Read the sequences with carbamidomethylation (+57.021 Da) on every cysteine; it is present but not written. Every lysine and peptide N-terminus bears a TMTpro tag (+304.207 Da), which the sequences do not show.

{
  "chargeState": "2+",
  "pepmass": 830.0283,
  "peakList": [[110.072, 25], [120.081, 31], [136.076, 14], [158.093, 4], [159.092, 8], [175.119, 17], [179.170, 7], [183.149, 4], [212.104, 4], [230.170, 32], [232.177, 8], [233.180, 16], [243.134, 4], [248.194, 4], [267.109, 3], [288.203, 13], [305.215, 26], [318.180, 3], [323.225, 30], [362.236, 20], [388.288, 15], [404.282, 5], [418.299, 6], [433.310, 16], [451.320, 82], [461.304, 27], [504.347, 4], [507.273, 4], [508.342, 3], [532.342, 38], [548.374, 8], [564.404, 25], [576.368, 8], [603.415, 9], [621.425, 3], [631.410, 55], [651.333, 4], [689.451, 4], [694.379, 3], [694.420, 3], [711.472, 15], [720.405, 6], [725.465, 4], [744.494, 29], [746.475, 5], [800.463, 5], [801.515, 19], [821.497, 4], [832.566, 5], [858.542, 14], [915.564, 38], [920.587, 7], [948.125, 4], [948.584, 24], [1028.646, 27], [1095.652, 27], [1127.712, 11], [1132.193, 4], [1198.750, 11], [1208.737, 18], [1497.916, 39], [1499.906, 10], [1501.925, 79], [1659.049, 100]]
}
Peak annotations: y1 = 451.320, y2 = 564.404, y3 = 711.472, y4 = 858.542, y5 = 915.564, y6 = 1028.646, y7 = 1127.712, y8 = 1198.750, b1 = 362.236, b2 = 461.304, b3 = 532.342, b4 = 631.410, b5 = 744.494, b6 = 801.515, b7 = 948.584, b8 = 1095.652, b9 = 1208.737, a2 = 433.310, a3 = 504.347, a4 = 603.415, a7 = 920.587, parent = 1659.049, int LGF = 318.180, Imm-F = 120.081, intact tag = 305.215
Assignment: GVAVLGFFIK
Estimated confidence: 99%
Modified residues: only the fixed ones
Molecular formula: C69[13C]14H133N13[15N]4O17
Calculated monoisotopic mass: 1658.0416 Da
Bonds covered: 9 of 9
Protein: Carbonic anhydrase (LOC103054833, A0A9F5N4K4)
Organism: Python bivittatus

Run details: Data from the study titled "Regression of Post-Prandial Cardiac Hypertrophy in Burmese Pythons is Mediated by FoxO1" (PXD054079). This sample is of Python bivittatus origin. Sample details: material: heart ventricle tissue; mixed: pooled feeding timepoints (TMT multiplex). Proteins were cut into peptides with trypsin. The instrument was Q Exactive HF-X. The peak lists were processed by MaxQuant, which moves fragments of known charge to their 1+ m/z.